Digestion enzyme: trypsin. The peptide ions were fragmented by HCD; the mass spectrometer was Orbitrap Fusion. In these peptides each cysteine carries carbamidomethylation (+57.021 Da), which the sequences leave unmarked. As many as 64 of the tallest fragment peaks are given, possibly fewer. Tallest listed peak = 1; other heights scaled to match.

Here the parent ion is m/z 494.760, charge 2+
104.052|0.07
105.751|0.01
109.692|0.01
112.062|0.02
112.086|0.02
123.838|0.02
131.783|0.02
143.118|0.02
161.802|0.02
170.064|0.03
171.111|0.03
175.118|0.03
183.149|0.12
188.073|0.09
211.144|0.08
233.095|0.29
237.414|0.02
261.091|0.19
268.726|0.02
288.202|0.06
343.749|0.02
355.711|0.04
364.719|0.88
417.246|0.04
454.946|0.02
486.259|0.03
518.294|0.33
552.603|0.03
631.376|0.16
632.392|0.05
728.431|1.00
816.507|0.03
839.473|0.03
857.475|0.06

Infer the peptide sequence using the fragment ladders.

The precursor appears at m/z 494.760 with charge 2+; its neutral mass is 987.505 Da.

Reading from the C-terminal end, the y series starts at water plus a proton (19.018):
y1 175.118: +156.100 = R
y2 288.202: +113.084 = L/I
y3 417.246: +129.044 = E
y4 518.294: +101.048 = T
y5 631.376: +113.082 = L/I
y6 728.431: +97.055 = P
y7 857.475: +129.044 = E
Subtracting the last y ion from MH+: 131.04 = M

Assigned peptide MEPITELR, theoretical mass 987.506 Da. The masses do not tell L from I, so that choice is not read from the ladders.

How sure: 0.99
Annotation: 728.431 -> y(6), 364.719 -> y(6)++, 518.294 -> y(4), 233.095 -> a(2), 261.091 -> b(2), 631.376 -> y(5), 183.149 -> internal PI-CO, 211.144 -> internal PI, 104.052 -> immonium M, 288.202 -> y(2), 857.475 -> y(7), 355.711 -> y(6)-H2O++, 417.246 -> y(3), 175.118 -> y(1), 112.086 -> immonium R-NH3